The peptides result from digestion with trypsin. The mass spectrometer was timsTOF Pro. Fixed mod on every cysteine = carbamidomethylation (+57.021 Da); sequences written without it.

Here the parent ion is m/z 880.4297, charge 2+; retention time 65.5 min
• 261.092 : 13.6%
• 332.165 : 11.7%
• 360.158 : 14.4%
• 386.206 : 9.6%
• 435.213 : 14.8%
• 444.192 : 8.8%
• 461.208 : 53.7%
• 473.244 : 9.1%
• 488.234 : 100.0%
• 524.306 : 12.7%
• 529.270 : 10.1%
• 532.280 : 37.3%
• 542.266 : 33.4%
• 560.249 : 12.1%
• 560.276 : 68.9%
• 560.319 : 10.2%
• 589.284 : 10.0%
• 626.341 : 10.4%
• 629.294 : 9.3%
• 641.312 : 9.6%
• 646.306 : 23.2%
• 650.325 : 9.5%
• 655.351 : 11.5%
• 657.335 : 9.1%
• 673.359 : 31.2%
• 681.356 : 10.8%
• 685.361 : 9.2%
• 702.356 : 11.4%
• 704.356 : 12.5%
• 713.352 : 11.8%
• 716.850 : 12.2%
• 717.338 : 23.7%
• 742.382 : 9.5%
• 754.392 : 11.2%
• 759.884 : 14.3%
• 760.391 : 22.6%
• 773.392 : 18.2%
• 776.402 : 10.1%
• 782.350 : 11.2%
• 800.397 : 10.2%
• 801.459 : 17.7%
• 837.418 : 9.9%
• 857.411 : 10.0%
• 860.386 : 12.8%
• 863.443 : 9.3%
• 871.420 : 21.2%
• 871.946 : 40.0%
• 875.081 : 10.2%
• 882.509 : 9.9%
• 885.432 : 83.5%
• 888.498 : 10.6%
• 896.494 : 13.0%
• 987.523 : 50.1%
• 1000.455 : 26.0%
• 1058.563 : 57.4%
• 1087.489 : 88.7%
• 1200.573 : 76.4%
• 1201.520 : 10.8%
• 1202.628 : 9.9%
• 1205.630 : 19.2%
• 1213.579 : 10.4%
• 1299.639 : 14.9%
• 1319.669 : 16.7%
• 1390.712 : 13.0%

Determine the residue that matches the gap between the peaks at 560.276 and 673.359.
Observed 113.083, residue mass 113.084, matched to leucine or isoleucine (L/I).

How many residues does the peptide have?
The peptide has 17 residues.

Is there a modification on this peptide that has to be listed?
Modifications to report: none.

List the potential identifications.
SLMEVLSDPAAGTPEDK, 99%

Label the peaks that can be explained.
488.23 y(4) | 589.28 y(5) | 646.31 y(6) | 717.34 y(7) | 885.43 y(9) | 1000.46 y(10) | 1087.49 y(11) | 1200.57 y(12) | 1299.64 y(13) | 650.33 y(13)^2 | 332.17 b(3) | 461.21 b(4) | 560.28 b(5) | 673.36 b(6) | 760.39 b(7) | 641.31 y(13)-18^2 | 542.27 b(5)-18 | 655.35 b(6)-18 | 742.38 b(7)-18 | 857.41 b(8)-18 | 532.28 a(5) | 871.42 precursor-18^2 | 261.09 ME internal | 360.16 MEV internal | 473.24 LMEV internal

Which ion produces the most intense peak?
The annotation at m/z 488.234 is y(4), which stands for the last 4 residues (PEDK), charge 1+.

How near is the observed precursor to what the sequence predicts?
Referenced to the computed m/z of 880.4246, the error is +5.8 ppm.